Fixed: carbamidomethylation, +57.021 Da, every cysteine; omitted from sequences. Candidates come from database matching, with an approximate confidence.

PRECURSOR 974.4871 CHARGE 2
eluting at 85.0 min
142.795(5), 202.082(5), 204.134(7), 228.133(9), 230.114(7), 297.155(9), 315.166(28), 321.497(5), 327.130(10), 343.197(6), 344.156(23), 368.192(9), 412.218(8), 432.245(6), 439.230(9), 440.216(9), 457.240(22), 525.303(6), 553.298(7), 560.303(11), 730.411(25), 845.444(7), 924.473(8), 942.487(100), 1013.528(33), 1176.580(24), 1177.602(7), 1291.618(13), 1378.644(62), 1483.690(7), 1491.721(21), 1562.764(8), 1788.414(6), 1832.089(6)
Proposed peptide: LNSAAISDYAPN(deam)GLQVEGK
Conf.: 98%
Modifications: deamidation on N12 | Calculated monoisotopic mass: 1946.9585 Da | Mass error: +0.6 ppm | Share of listed intensity explained: 88% | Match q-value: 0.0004 | From protein: GTP cyclohydrolase 1 type 2 homolog (ybgI, P0AFP8) | Location: 14-32 | Neutral mass: 1946.960 Da | Residues whose order the peaks leave open: L1-N2, G13-L14, V16-E17, G18-K19
Assigned peaks: 942.487: y9, 1378.644: y13, 1013.528: y10, 315.166: b3, 730.411: y7, 1176.580: y11, 344.156: internal NSAA, 457.240: b5, 1491.721: y14, 1291.618: y12, 560.303: y5, 297.155: b3-H2O, 228.133: b2, 439.230: b5-H2O, 368.192: b4-H2O, 440.216: b5-NH3, 924.473: y9-H2O, 1562.764: y15, 204.134: y2, 553.298: b6-NH3, 230.114: internal SAA, 845.444: y8, 432.245: y4, 343.197: internal SAAI, 202.082: internal NS

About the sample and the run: The study's record names Escherichia coli and Bacillus subtilis subsp. subtilis 6051-HGW. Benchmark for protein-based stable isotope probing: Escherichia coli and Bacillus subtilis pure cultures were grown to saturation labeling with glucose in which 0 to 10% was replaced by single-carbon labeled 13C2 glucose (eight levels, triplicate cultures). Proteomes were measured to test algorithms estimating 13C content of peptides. The sample was digested using trypsin. Data were collected with HCD fragmentation on Q Exactive Plus.